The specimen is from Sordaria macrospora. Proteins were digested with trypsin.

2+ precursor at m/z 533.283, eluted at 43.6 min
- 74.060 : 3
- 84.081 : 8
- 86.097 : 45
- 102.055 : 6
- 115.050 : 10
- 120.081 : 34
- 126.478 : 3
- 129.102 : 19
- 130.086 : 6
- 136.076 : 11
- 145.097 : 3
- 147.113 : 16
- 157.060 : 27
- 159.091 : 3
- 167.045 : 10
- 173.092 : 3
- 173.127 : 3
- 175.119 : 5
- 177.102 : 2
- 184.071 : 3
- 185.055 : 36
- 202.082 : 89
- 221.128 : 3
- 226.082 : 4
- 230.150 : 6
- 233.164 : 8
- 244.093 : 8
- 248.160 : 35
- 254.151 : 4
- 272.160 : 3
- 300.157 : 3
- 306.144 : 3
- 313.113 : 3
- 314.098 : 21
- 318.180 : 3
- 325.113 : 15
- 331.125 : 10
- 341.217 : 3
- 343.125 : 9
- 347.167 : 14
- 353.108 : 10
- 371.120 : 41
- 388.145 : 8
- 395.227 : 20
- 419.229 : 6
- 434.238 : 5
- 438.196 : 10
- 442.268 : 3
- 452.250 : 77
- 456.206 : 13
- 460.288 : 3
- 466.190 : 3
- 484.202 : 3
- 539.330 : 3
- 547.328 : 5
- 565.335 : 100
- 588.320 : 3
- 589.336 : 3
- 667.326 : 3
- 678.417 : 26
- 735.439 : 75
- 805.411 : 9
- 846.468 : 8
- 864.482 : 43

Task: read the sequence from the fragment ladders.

In neutral form, the 2+ precursor at m/z 533.283 has a mass of 1064.551 Da.

Beginning at water plus a proton (19.018), read the y ions from the C-terminus:
y1 147.113: +128.095 = K
y2 248.160: +101.047 = T
y3 395.227: +147.067 = F
y4 452.250: +57.023 = G
y5 565.335: +113.085 = L/I
y6 678.417: +113.082 = L/I
y7 735.439: +57.022 = G
y8 864.482: +129.043 = E
Subtracting the last y ion from MH+: 201.08 = a gap, perhaps N + S

Beginning at a proton (1.007), read the b ions from the N-terminus:
b2 202.082: +201.075 = a gap, perhaps N + S
b3 331.125: +129.043 = E
b4 388.145: +57.020 = G

Reading, N- to C-terminus: [201.075 Da]EGLLGFTK (unresolved stretches are given as masses). Any L could be I.

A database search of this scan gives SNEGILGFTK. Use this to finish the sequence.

201.075 = SN (calculated 201.075)
The peptide's calculated mass is 1064.550 Da.

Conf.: very strong, 99%
Marked peaks: 565.335 y5, 202.082 b2, 452.250 y4, 735.439 y7, 86.097 imm(L/I), 864.482 y8, 371.120 b4-NH3, 185.055 b2-NH3, 248.160 y2, 120.081 imm(F), 678.417 y6, 314.098 b3-NH3, 395.227 y3, 129.102 y1-H2O, 147.113 y1, 331.125 b3, 846.468 y8-H2O, 244.093 NE internal, 388.145 b4, 84.081 imm(K-NH3), 230.150 y2-H2O, 130.086 y1-NH3, 102.055 imm(E), 419.229 LGFT internal, 547.328 y5-H2O, 434.238 y4-H2O, 226.082 NE-H2O internal, 318.180 LGF internal, 341.217 GILG internal, 313.113 b3-H2O, 306.144 GFT internal, 184.071 b2-H2O, 74.060 imm(T), 300.157 EGI internal, 484.202 b5-NH3